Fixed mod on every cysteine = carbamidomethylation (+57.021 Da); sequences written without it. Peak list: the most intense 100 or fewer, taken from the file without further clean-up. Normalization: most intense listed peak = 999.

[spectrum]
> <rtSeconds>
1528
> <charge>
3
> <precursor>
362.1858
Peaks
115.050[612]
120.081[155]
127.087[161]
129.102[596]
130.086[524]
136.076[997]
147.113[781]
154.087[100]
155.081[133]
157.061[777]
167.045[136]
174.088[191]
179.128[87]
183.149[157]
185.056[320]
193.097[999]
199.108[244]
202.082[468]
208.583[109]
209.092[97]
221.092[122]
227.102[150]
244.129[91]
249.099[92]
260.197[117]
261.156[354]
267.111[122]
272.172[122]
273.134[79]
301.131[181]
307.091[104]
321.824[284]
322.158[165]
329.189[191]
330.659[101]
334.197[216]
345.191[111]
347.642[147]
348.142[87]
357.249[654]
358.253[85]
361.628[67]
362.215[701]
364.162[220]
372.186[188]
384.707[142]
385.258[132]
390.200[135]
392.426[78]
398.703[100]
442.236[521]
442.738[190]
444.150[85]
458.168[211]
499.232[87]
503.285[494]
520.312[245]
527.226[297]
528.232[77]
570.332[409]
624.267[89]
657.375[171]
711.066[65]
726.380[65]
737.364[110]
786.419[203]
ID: SNPEHYPLK
How sure: 0.99
Modified residues: none
Molecular formula: C49H73N13O15
Precursor mass error: +0.6 ppm
Share of listed intensity explained: 53%
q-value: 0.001
Order taken from the database: S1-N2
Fragment assignments: y1-H2O at 129.102; y1-NH3 at 130.086; imm. Y at 136.076; y1 at 147.113; a2 at 174.088; y3++ at 179.128; b2-NH3 at 185.056; internal PE-CO at 199.108; b2 at 202.082; internal PE-H2O at 209.092; internal PE at 227.102; internal EH-H2O at 249.099; y2 at 260.197; internal EH at 267.111; internal HY-CO at 273.134; internal HY at 301.131; y5++ at 329.189; y3 at 357.249; y3 isotope at 358.253; internal PEH at 364.162; y6-H2O++ at 384.707; y7++ at 442.236; y7++ isotope at 442.738; y4-NH3 at 503.285; y4 at 520.312; internal PEHY at 527.226; internal PEHY isotope at 528.232; y5 at 657.375; internal PEHYPL at 737.364; y6 at 786.419

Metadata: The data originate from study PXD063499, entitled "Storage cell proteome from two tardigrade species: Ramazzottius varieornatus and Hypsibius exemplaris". The study covers Ramazzottius varieornatus and Hypsibius exemplaris. The peptides come from proteins digested with trypsin. Recorded with HCD fragmentation (instrument: Orbitrap Exploris 480).